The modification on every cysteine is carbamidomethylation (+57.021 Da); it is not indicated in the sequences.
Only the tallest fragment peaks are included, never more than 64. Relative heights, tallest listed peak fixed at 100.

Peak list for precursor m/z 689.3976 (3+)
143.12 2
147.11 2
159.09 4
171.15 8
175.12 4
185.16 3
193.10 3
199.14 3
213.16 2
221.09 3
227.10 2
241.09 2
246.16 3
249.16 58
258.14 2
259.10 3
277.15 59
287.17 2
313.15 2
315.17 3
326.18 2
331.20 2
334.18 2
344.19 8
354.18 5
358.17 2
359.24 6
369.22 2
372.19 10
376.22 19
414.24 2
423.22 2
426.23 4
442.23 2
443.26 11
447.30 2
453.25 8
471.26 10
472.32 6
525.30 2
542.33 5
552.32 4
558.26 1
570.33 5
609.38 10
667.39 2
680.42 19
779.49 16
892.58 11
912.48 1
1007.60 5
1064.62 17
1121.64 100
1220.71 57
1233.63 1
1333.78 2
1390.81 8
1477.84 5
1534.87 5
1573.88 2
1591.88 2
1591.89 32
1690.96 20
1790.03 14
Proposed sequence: YIVVGGSGLVGGDIVAHLLAR
Probability: 0.99
PTMs: none | Precursor mass error: +1.2 ppm | Share of listed intensity explained: 82% | Organism: Sordaria macrospora | Precursor neutral mass: 2065.171 Da | Residues whose order the peaks leave open: Y1-I2
Peak assignments:
- y1+, 175.12
- y2+, 246.16
- y3+, 359.24
- y4+, 472.32
- y5+, 609.38
- y6+, 680.42
- y7+, 779.49
- y8+, 892.58
- y9+, 1007.60
- y10+, 1064.62
- y11+, 1121.64
- y12+, 1220.71
- y13++, 667.39
- y14+, 1390.81
- y15+, 1477.84
- y16+, 1534.87
- y17+, 1591.89
- y18+, 1690.96
- y19+, 1790.03
- b2+, 277.15
- b3+, 376.22
- y11-H2O++, 552.32
- y17-H2O+, 1573.88
- a2+, 249.16
- internal VV-CO, 171.15
- internal IV-CO, 185.16
- internal VV, 199.14
- internal IV, 213.16
- internal SGL, 258.14
- internal GGSG, 259.10
- internal GSGL, 315.17

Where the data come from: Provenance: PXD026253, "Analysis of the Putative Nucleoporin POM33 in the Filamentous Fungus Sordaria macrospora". Source organism: Sordaria macrospora. Recorded for this sample: material: mycelium; medium: biomalt maize medium (BMM), liquid; time: 3 days growth; extract: anti-TagRFP-T pulldown, in-gel tryptic digest. Protease for the digest: trypsin. Mass spectrometer: Q Exactive HF. Multiply charged fragments may be listed at their singly charged m/z, since the data were charge-deconvoluted.